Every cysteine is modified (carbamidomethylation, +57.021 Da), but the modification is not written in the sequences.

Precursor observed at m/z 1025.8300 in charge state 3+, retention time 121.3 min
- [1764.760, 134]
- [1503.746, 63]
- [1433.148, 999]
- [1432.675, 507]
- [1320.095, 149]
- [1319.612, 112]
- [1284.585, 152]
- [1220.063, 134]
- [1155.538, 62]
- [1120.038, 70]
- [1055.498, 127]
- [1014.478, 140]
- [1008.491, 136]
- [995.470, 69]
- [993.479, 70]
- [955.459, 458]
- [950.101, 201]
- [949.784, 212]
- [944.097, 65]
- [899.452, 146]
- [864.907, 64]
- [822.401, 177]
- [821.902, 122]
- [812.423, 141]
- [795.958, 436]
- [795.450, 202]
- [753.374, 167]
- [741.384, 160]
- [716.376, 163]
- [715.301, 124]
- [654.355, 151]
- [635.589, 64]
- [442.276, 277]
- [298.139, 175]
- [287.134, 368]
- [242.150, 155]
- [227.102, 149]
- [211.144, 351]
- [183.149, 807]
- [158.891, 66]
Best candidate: PIPEAEEAQRPEPVGTSSN[Deamidated]ADSASPDLGPR, probability 40%; or PIPEAEEAQ[Deamidated]RPEPVGTSSNADSASPDLGPR, probability 40%; or PIPEAEEAQRPEPVGTSSNADSASPDLGPR picked at isotope +1, probability 10%
From protein: Epidermal growth factor receptor kinase substrate 8-like protein 1 (EPS8L1, Q8TE68)
Location: 216-245
Precursor neutral mass: 3074.468 Da
Peak assignments for the leading candidate: 442.276 -> y4 | 654.355 -> y6 +PD | 741.384 -> y7 +S | 812.423 -> y8 +A | 899.452 -> y9 +S | 1014.478 -> y10 +D | 864.907 -> y18(2+) | 1120.038 -> y22(2+) | 1155.538 -> y23(2+) +A | 1220.063 -> y24(2+) +E | 1284.585 -> y25(2+) +E | 1320.095 -> y26(2+) +A | 1433.148 -> y28(2+) +PE | 211.144 -> b2 +PI | 183.149 -> a2 | 227.102 -> int. PE | 298.139 -> int. PEA

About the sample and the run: The sample originates from Homo sapiens. Enzymatic digestion was performed using trypsin. These are HCD spectra.